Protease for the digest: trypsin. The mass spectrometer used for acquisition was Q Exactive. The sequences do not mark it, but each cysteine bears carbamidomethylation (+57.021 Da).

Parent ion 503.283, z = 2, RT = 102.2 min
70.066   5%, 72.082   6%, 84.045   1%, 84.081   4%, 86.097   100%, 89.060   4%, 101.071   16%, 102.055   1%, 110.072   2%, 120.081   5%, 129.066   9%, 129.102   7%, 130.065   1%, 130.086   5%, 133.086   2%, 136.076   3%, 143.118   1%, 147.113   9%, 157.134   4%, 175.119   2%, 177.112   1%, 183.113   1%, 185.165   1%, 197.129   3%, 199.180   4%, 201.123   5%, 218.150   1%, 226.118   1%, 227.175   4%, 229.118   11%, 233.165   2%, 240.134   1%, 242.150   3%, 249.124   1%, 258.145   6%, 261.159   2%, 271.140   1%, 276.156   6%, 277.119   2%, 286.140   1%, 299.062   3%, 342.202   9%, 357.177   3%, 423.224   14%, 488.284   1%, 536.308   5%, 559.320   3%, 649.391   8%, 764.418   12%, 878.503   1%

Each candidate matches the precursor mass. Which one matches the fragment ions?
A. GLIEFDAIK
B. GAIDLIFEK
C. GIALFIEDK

Candidate B: GAIDLIFEK.

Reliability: 99%
Explained peaks: imm. E-18 = 84.05; imm. K-17 = 84.08; imm. L/I = 86.10; a2 = 101.07; imm. E = 102.06; imm. F = 120.08; b2 = 129.07; y1-18 = 129.10; y1-17 = 130.09; y1 = 147.11; internal LI-28 = 199.18; internal ID-28 = 201.12; internal LI = 227.18; internal ID = 229.12; internal IF-28 = 233.17; b3 = 242.15; internal FE-28 = 249.12; y2-18 = 258.15; internal IF = 261.16; y2 = 276.16; internal FE = 277.12; internal IDL = 342.20; b4 = 357.18; y3 = 423.22; y4 = 536.31; y5 = 649.39; y6 = 764.42